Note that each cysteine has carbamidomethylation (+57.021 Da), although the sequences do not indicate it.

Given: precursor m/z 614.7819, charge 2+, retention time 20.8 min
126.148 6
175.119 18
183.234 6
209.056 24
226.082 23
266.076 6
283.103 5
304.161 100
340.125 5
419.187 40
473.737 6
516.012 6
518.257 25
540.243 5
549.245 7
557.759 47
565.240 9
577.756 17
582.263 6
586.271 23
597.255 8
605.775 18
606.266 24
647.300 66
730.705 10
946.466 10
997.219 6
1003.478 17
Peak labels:
y1: 175.12
y2: 304.16
y3: 419.19
y4: 518.26
y5: 647.30
y7: 946.47
y7++: 473.74
y8: 1003.48
b2: 226.08
b3: 283.10
b4: 340.13
b5: 582.26
b2-NH3: 209.06
b3-NH3: 266.08
b5-NH3: 565.24
precursor-H2O++: 605.78
precursor-NH3++: 606.27
Interpretation: (-17.03)-QNGGK(+114.04)EVDER (confidence 99%)
Modified residues: cyclisation to pyroglutamate on the N-terminus and a diglycine remnant of ubiquitin on K5 | Theoretical neutral mass: 1227.5480 Da | Precursor error: +1.0 ppm | Intensity explained: 74% | Bonds covered: 8 of 9 | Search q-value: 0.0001 | Organism: Mus musculus | Residues the ladder does not order: Q1-N2

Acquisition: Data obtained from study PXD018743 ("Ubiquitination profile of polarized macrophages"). The analysed material came from Mus musculus. Urea lysis, DTT reduction, iodoacetamide alkylation, trypsin digestion, C18 desalting, K-ε-GG antibody enrichment (PTMScan); nanoLC on 30 cm C18 column, Q Exactive Plus data-dependent top 10, positive mode. Sample conditions: material: macrophages; treatment: interleukin-4; extract: K-ε-GG ubiquitin remnant peptide enrichment. The proteins underwent trypsin digestion. Fragment ions were generated by HCD.